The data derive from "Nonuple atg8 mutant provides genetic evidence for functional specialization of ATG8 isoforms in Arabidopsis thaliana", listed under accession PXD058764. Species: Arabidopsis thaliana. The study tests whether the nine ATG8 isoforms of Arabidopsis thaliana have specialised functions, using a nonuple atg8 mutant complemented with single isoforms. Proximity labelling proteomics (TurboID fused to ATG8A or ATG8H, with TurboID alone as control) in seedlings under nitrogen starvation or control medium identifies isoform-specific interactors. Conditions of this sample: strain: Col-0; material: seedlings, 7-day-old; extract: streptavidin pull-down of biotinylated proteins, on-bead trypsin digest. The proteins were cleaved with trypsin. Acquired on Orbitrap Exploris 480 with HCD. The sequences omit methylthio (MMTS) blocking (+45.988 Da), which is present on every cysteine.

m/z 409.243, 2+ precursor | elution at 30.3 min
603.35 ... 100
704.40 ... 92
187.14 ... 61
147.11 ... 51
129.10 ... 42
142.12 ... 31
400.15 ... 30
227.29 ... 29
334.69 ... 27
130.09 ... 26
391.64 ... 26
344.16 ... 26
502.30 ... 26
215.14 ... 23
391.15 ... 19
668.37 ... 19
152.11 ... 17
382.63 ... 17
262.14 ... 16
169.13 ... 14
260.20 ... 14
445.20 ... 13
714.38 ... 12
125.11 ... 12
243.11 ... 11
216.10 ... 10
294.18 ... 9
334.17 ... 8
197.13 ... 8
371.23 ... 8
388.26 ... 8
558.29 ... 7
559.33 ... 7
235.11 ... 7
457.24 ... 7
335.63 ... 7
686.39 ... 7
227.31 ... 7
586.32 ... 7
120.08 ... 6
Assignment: LTTNQLK, high
Modified residues: none | Explained intensity: 63% | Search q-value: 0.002 | Neutral mass: 816.471 Da | Residues the ladder does not order: none
Fragment ions: 603.35 is y5 | 704.40 is y6 | 187.14 is a2 | 147.11 is y1 | 129.10 is y1-18 | 130.09 is y1-17 | 344.16 is internal TNQ | 502.30 is y4 | 215.14 is b2 | 260.20 is y2 | 445.20 is internal TTNQ | 243.11 is internal NQ | 216.10 is internal TN | 197.13 is b2-18 | 371.23 is y3-17 | 388.26 is y3 | 558.29 is b5 | 457.24 is internal TNQL | 686.39 is y6-18 | 586.32 is y5-17